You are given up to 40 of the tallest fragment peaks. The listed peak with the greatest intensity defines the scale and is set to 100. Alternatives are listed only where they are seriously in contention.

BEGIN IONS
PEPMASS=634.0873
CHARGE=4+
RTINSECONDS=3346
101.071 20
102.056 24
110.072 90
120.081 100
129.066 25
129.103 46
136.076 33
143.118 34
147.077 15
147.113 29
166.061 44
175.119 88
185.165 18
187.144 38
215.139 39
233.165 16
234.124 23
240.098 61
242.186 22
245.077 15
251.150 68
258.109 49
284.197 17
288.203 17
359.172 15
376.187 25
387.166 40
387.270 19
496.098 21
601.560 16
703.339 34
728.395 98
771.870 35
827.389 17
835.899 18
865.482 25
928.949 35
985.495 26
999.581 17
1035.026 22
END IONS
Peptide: IHTIVISVQHNEDITLEEMRR, probability 0.90
Calculated monoisotopic mass: 2532.3119 Da
Precursor mass error: +3.2 ppm
Protein match: S-adenosylmethionine synthase isoform type-1 (MAT1A, Q00266)
Precursor neutral mass: 2532.320 Da
Residues the ladder does not order: I1-H2, T3-I4, S7-V8, N11-R20
Identified fragments:
m/z 101.071: imm Q
m/z 102.056: imm E
m/z 110.072: imm H
m/z 175.119: y1
m/z 251.150: b2
m/z 703.339: y11++
m/z 771.870: y12++
m/z 827.389: y13-NH3++
m/z 835.899: y13++
m/z 928.949: y15++
m/z 985.495: y16++
m/z 1035.026: y17++

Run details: Taxonomy: Homo sapiens. Digest: trypsin. The data were collected using HCD fragmentation.